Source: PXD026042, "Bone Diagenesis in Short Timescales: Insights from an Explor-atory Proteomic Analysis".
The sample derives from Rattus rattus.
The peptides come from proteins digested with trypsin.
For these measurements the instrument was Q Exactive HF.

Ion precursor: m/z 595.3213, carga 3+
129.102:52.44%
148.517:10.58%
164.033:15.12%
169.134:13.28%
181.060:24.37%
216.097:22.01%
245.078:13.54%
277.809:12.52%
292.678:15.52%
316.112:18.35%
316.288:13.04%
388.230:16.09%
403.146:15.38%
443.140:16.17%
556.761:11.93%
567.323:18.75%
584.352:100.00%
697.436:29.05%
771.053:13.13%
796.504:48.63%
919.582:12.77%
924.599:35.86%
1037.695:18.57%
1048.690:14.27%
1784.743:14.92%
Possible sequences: {"SQESDEAIKVIPVAQR(me)": "about even, 40%"}
Fragment matches:
216.10: b2
245.08: int(DE)
292.68: y5²⁺
316.11: int(DEA)
388.23: y3
403.15: int(SDEA)
567.32: y5-NH3
584.35: y5
697.44: y6
796.50: y7
924.60: y8